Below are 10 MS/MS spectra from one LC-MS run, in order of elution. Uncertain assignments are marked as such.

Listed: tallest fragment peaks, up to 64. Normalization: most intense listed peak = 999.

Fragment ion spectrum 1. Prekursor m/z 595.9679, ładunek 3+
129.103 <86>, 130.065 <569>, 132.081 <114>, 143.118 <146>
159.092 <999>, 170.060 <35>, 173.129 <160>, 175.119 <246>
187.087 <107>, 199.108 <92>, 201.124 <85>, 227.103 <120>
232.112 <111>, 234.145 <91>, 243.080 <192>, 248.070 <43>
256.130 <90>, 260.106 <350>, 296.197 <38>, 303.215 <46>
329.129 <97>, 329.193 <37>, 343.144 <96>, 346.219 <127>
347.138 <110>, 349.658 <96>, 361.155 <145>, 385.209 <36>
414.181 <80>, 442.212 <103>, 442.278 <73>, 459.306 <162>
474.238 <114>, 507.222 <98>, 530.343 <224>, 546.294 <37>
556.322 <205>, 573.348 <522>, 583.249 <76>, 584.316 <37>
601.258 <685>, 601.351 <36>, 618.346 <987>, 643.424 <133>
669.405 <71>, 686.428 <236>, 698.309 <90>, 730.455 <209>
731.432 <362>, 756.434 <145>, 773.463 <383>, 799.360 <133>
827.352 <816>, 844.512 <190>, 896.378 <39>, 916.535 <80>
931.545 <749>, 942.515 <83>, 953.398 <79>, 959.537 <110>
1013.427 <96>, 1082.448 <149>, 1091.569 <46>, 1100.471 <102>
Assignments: 175.119 (y1 +R), 346.219 (y2 +K(carb)), 459.306 (y3 +I), 573.348 (y4 +N), 686.428 (y5 +L), 773.463 (y6 +S), 959.537 (y7 +W), 601.258 (b5), 698.309 (b6 +P), 349.658 (b6^2), 827.352 (b7 +E), 414.181 (b7^2), 1013.427 (b8 +W), 507.222 (b8^2), 1100.471 (b9 +S), 442.278 (y3-NH3), 556.322 (y4-NH3), 669.405 (y5-NH3), 756.434 (y6-NH3), 942.515 (y7-NH3), 584.316 (y9-H2O^2), 583.249 (b5-H2O), 1082.448 (b9-H2O), 329.193 (a3), 799.360 (a7), 173.129 (internal-SL-CO), 199.108 (internal-PE-CO), 201.124 (internal-SL), 227.103 (internal-PE), 159.092 (immonium W)
Possible peptides:
1. AEREDPEWSLNIK(carb)R - highly likely, 90%
Precursor error: +0.7 ppm; Order not shown by the fragments: A1-D5

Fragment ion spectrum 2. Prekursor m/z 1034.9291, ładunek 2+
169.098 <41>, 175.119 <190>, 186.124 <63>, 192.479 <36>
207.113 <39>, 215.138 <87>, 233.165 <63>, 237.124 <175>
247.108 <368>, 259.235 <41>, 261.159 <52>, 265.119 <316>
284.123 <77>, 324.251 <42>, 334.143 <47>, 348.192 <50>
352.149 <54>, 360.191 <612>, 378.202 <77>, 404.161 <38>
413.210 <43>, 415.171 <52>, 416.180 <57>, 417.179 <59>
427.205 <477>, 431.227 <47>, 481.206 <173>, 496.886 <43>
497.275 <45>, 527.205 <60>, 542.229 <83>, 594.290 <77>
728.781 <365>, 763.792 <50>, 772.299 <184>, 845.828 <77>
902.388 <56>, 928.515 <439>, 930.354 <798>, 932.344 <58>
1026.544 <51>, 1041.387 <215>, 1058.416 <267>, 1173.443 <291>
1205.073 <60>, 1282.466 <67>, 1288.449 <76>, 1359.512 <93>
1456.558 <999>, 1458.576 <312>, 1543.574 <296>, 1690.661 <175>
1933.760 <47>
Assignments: 175.119 (y1 +R), 427.205 (y3 +HD), 542.229 (y4 +D), 930.354 (y7 +PC(cam)M), 1058.416 (y8 +Q), 1173.443 (y9 +D), 1288.449 (y10 +D), 1359.512 (y11 +A), 1456.558 (y12 +P), 728.781 (y12^2), 1543.574 (y13 +S), 772.299 (y13^2), 1690.661 (y14 +F), 845.828 (y14^2), 902.388 (y15^2 +I), 265.119 (b2 +YT), 378.202 (b3 +I), 1041.387 (y8-NH3), 763.792 (y13-NH3^2), 247.108 (b2-H2O), 360.191 (b3-H2O), 594.290 (b5-H2O), 237.124 (a2), 169.098 (internal-PA), 215.138 (internal-TI), 233.165 (internal-IF-CO), 261.159 (internal-IF), 284.123 (internal-PAD), 348.192 (internal-IFS)
Possible peptides:
1. YTIFSPADDQPC(cam)MDHDR isolated at M+1 - almost certain, 99%
Order not shown by the fragments: Y1-T2, P11-M13, H15-D16

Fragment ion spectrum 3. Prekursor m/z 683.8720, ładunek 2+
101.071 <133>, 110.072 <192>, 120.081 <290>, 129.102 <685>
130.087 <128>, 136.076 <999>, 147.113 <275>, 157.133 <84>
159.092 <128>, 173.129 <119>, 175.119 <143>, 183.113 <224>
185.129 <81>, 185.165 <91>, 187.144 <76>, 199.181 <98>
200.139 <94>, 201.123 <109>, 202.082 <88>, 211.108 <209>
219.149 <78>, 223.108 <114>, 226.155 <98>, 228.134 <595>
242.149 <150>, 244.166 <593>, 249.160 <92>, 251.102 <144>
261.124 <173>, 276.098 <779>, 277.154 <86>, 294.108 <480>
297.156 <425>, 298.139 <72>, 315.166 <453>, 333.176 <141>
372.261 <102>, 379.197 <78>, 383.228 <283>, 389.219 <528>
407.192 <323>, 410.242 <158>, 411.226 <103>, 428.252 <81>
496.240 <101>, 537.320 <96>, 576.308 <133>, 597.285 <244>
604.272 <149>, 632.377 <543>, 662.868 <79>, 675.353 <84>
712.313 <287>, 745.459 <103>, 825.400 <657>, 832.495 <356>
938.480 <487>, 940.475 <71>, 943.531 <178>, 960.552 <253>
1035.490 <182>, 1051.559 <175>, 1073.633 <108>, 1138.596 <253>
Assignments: 147.113 (y1 +K), 244.166 (y2 +P), 372.261 (y3 +K), 632.377 (y5 +PY), 745.459 (y6 +L), 832.495 (y7 +S), 960.552 (y8 +Q), 1073.633 (y9 +L), 537.320 (y9^2), 294.108 (b2 +(carb)-SY), 407.192 (b3 +L), 129.102 (y1-H2O), 130.087 (y1-NH3), 226.155 (y2-H2O), 943.531 (y8-NH3), 276.098 (b2-H2O), 604.272 (b5-H2O), 379.197 (a3), 675.353 (prec-NH3^2), 389.219 (internal-PYK), 101.071 (immonium Q), 136.076 (immonium Y)
Possible peptides:
1. (carb)-SYLQSLPYKPK - highly likely, 85%
Precursor error: +0.1 ppm; Order not shown by the fragments: S1-Y2, P7-Y8

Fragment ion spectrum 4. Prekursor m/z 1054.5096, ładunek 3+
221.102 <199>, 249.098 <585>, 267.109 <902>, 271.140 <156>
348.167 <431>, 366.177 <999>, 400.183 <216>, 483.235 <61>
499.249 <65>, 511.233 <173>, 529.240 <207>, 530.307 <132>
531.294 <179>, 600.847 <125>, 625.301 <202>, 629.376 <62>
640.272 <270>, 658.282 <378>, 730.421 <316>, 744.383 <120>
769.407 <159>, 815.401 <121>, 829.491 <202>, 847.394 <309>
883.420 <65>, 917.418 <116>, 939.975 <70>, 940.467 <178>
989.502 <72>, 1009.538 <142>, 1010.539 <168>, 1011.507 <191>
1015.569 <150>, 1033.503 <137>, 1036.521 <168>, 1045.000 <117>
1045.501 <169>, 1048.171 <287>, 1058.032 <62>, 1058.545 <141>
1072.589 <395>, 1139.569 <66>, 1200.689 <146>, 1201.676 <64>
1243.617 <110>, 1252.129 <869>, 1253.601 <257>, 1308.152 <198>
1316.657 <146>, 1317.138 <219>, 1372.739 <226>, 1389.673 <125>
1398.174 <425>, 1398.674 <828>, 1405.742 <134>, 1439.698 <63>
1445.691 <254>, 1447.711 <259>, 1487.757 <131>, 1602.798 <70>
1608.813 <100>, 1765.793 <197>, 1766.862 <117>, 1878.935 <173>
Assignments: 530.307 (y4), 629.376 (y5 +V), 730.421 (y6 +T), 829.491 (y7 +V), 1015.569 (y8 +W), 1072.589 (y9 +G), 1200.689 (y10 +K), 600.847 (y10^2), 1372.739 (y12 +GD), 1487.757 (y13 +D), 744.383 (y13^2), 1602.798 (y14 +D), 883.420 (y15^2 +Y), 1878.935 (y16 +I), 939.975 (y16^2), 989.502 (y17^2 +V), 1058.032 (y18^2 +H), 1139.569 (y19^2 +Y), 1252.129 (y21^2 +PQ), 1316.657 (y22^2 +E), 1398.174 (y23^2 +Y), 1447.711 (y24^2 +V), 267.109 (b2 +EH), 366.177 (b3 +V), 529.240 (b4 +Y), 658.282 (b5 +E), 1243.617 (y21-NH3^2), 1389.673 (y23-NH3^2), 249.098 (b2-H2O), 348.167 (b3-H2O), 511.233 (b4-H2O), 640.272 (b5-H2O), 1048.171 (prec-H2O^3), 1398.674 (y23^2 iso1)
Possible peptides:
1. EHVYEPQYHVIYDDGDKGWVTVNQLR isolated at M+1 - almost certain, 99%
Order not shown by the fragments: E1-H2, P6-Q7, G15-D16, N23-R26

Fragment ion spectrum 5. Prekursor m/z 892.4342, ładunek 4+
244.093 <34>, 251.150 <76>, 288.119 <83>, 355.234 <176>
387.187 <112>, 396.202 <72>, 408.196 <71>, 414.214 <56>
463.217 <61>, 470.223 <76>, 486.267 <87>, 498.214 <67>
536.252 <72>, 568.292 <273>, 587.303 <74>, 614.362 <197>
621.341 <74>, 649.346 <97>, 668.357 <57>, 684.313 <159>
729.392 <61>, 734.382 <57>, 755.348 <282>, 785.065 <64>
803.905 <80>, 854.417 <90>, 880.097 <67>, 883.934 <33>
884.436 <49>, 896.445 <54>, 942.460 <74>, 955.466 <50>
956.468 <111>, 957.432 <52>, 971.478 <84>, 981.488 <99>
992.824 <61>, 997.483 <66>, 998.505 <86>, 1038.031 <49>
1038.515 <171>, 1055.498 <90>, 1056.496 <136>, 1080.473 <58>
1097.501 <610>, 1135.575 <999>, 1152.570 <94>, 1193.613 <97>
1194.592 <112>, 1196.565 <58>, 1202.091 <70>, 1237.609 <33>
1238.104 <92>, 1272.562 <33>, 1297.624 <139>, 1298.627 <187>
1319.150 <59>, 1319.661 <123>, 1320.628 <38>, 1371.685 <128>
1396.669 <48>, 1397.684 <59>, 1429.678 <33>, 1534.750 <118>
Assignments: 463.217 (y5), 803.905 (y15^2), 981.488 (y18^2 +AFH), 1038.031 (y19^2 +I), 1152.570 (y21^2 +ND), 1202.091 (y22^2 +V), 1237.609 (y23^2 +A), 1319.150 (y24^2 +Y), 998.505 (y27^3 +QDI), 1238.104 (y23^2 iso1), 1319.661 (y24^2 iso1)
Possible peptides:
1. SNGTNVQDIYAVNDIAFHPVHHC(cam)LLSTVGSDGK isolated at M+1 - more likely than not, 65%
2. SN(deam)GTNVQDIYAVNDIAFHPVHHC(cam)LLSTVGSDGK - less likely, 20%

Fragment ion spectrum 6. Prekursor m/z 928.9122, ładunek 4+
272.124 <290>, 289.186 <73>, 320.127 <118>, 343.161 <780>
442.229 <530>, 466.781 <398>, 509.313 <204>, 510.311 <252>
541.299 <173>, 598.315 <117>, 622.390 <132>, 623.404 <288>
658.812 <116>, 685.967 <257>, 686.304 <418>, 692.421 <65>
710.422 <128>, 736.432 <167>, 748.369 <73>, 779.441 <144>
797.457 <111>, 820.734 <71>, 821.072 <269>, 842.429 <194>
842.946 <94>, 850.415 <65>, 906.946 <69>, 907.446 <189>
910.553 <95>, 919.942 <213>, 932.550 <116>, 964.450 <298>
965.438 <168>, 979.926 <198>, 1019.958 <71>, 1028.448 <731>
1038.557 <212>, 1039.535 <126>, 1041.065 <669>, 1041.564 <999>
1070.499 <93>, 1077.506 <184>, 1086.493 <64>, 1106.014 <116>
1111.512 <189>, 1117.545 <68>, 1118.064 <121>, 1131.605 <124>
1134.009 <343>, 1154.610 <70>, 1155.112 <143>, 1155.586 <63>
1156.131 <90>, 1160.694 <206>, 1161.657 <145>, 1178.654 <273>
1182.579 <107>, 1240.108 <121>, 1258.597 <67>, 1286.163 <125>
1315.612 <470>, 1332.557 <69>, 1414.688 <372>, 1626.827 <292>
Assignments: 979.926 (y17^2), 1028.448 (y18^2 +P), 685.967 (y18^3), 1134.009 (y20^2 +PN), 320.127 (b3 +SMT), 1332.557 (b12), 686.304 (y18^3 iso1)
Possible peptides:
1. SMTMSFFTSPSQLPNPPAADDETVFHEENPEMK isolated at M+1 - about even, 60%

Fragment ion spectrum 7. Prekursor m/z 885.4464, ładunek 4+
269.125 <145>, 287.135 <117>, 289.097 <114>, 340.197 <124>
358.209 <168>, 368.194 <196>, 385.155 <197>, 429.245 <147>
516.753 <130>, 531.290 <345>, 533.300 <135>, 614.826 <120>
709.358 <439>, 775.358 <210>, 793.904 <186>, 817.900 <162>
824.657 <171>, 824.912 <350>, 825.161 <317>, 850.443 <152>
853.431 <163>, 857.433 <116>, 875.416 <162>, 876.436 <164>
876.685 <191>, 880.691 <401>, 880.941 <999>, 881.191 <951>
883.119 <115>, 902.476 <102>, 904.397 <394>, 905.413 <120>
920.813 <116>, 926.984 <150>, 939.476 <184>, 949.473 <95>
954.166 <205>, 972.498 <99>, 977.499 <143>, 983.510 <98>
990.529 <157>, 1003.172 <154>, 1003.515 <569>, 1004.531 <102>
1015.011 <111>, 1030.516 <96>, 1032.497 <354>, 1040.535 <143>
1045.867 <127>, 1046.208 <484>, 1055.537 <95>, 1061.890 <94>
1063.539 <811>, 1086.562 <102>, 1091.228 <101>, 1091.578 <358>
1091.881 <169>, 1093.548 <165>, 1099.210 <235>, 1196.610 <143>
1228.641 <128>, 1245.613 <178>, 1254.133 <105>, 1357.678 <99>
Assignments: 531.290 (y5), 775.358 (y7 +ED), 904.397 (y8 +E), 1032.497 (y9 +K), 516.753 (y9^2), 1245.613 (y11 +NV), 817.900 (y14^2 +FIE), 875.416 (y15^2 +D), 939.476 (y16^2 +K), 954.166 (y25^3), 1045.867 (y27^3 +QF), 1099.210 (y28^3 +C(cam)), 824.657 (y28^4), 1003.172 (b25^3), 287.135 (y2-NH3), 385.155 (b3-H2O), 1030.516 (b8-H2O), 880.691 (prec-H2O^4), 880.941 (prec-NH3^4), 824.912 (y28^4 iso1), 825.161 (y28^4 iso2), 881.191 (prec-NH3^4 iso1), 1003.515 (b25^3 iso1), 1046.208 (y27^3 iso1)
Possible peptides:
1. ELC(cam)QFTLRPLSESVKDFIENVKEEDGGIER isolated at M+1 - highly likely, 90%
Order not shown by the fragments: E1-L2, Q4-F5, T6-V14, F17-E19, N20-V21, E24-D25, G26-R30

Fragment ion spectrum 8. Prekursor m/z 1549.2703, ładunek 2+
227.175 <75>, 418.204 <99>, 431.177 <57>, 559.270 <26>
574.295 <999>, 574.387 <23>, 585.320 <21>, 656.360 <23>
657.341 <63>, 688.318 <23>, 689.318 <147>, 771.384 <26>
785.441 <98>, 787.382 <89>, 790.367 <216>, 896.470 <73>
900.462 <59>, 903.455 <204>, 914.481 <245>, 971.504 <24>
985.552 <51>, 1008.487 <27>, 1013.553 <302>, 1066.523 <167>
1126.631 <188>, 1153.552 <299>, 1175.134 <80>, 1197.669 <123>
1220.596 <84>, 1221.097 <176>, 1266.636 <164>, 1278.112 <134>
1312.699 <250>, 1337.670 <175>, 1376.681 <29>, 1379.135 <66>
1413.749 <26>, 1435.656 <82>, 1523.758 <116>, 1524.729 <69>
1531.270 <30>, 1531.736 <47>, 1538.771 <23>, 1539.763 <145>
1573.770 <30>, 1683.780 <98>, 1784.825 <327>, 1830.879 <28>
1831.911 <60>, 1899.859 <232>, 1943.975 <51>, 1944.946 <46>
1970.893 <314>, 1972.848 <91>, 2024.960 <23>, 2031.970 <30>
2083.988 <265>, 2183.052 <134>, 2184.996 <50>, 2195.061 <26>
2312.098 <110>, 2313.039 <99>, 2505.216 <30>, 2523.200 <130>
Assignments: 418.204 (y3 +NER), 574.295 (y5 +GV), 689.318 (y6 +D), 790.367 (y7 +T), 903.455 (y8 +L), 1066.523 (y9 +Y), 1153.552 (y10 +S), 1266.636 (y11 +L), 1337.670 (y12 +A), 1523.758 (y13 +W), 1683.780 (y14 +C(cam)), 1784.825 (y15 +T), 1899.859 (y16 +D), 1970.893 (y17 +A), 2083.988 (y18 +L), 2183.052 (y19 +V), 2312.098 (y20 +E), 1220.596 (y21^2 +K), 1278.112 (y22^2 +D), 1379.135 (y24^2 +SD), 1435.656 (y25^2 +L), 227.175 (b2 +LI), 657.341 (b6), 785.441 (b7 +K), 914.481 (b8 +E), 1013.553 (b9 +V), 1126.631 (b10 +L), 1197.669 (b11 +A), 1312.699 (b12 +D), 1413.749 (b13 +T), 1573.770 (b14 +C(cam)), 787.382 (b14^2), 1830.879 (b16 +WA), 1943.975 (b17 +L), 2523.200 (b22), 896.470 (b8-H2O), 2505.216 (b22-H2O), 985.552 (a9), 1539.763 (prec-H2O^2), 431.177 (internal-LSDD), 1221.097 (y21^2 iso1)
Possible peptides:
1. LILSDDKEVLADTC(cam)WALSYLTDGVNER isolated at M+1 - almost certain, 99%
Order not shown by the fragments: S4-D5, G23-V24, N25-R27

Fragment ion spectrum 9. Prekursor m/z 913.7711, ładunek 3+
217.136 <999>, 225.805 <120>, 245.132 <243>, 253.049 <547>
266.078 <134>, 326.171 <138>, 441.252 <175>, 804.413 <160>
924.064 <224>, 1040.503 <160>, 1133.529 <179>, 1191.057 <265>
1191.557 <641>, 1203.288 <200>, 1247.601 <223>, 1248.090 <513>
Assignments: 441.252 (y3 +FFK), 804.413 (y13^2), 1040.503 (y17^2), 1133.529 (y19^2 +AD), 1191.057 (y20^2 +D), 1247.601 (y21^2 +I), 245.132 (b2 +MI), 1191.557 (y9-NH3), 217.136 (a2)
Possible peptides:
1. MIIDADLDEDGRVSYTEFVQFFK isolated at M+1 - highly likely, 90%
Order not shown by the fragments: M1-I2, A5-D6, L7-D10, G11-Q20, F21-K23

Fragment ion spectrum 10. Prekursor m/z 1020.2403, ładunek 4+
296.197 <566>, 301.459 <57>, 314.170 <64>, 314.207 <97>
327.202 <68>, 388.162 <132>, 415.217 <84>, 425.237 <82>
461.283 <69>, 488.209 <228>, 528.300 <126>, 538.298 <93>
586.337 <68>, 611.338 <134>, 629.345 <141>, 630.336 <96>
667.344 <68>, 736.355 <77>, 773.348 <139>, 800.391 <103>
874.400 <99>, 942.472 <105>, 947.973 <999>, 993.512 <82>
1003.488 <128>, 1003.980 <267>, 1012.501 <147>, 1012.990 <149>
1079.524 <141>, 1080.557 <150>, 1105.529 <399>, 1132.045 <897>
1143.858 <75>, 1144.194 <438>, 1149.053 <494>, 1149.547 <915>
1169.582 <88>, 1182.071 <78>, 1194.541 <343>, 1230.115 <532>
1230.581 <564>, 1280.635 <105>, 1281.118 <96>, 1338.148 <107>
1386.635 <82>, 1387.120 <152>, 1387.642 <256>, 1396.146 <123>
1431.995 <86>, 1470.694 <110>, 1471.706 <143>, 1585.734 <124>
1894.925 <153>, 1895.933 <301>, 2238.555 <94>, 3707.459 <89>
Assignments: 538.298 (y4), 667.344 (y5 +E), 942.472 (y7 +QF), 1079.524 (y8 +H), 1194.541 (y9 +D), 1470.694 (y11 +YI), 1585.734 (y12 +D), 1894.925 (y15 +PIV), 947.973 (y15^2), 1012.501 (y16^2 +E), 1105.529 (y17^2 +W), 1149.053 (y18^2 +S), 1230.581 (y19^2 +Y), 1281.118 (y20^2 +T), 1338.148 (y21^2 +N), 314.207 (b3 +LTV), 528.300 (b5 +VD), 629.345 (b6 +T), 1003.488 (y16-H2O^2), 1003.980 (y16-NH3^2), 1386.635 (y22-H2O^2), 1387.120 (y22-NH3^2), 1471.706 (y24-H2O^2), 296.197 (b3-H2O), 611.338 (b6-H2O), 1169.582 (b12-H2O), 314.170 (internal-VVD), 415.217 (internal-TVVD), 425.237 (internal-PIVD), 1149.547 (y18^2 iso1), 1895.933 (y15 iso1)
Possible peptides:
1. LTVVDTPGFADAVDNTYSWEPIVDYIDHQFESYLR isolated at M+2 - highly likely, 85%
2. LTVVDTPGFADAVDN(deam)TYSWEPIVDYIDHQFESYLR isolated at M+1 - less likely, 10%
Order not shown by the fragments: L1-V3, V4-D5, P7-D14, P21-V23, Y25-I26, Q29-F30, S32-R35

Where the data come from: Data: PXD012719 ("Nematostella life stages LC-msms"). In terms of species, the sample is from Nematostella vectensis. Proteolysis was carried out with trypsin. The peptide ions were fragmented by HCD; the mass spectrometer was Q Exactive.